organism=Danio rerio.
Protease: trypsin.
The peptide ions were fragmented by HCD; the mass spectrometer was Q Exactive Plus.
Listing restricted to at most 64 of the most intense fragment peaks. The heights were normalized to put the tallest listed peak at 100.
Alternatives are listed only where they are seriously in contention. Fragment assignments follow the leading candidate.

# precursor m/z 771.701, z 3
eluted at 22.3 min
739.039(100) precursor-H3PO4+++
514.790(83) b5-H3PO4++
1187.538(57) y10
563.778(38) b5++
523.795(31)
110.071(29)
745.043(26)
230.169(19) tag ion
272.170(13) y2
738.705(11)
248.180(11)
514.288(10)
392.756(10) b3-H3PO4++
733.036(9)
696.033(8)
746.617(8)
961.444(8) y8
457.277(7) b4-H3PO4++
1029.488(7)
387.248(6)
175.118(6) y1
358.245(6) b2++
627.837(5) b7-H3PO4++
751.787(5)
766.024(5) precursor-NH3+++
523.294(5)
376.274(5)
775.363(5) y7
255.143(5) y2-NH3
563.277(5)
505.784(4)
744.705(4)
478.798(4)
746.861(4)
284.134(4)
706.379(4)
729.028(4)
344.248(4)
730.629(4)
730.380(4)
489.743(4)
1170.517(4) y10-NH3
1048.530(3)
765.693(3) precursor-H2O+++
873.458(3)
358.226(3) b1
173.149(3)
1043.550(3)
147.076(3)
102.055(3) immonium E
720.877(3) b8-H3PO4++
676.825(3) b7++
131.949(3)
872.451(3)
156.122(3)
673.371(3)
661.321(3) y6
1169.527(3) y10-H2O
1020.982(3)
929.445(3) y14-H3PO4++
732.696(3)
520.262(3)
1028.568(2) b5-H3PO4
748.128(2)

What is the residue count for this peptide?
Its length is 15 residues.

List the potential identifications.
(+229.16)-QK(+229.16)S(+79.97)EDPEWNNTSSPR (0.99)

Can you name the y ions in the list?
y1, y2, y6, y7, y8 and y10.

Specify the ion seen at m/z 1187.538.
m/z 1187.538, ion y10, the last 10 residues (PEWNNTSSPR), charge 1+.

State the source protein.
Msx2-interacting protein (si:ch1073-335m2.2, F1Q618), residues 1145 to 1159.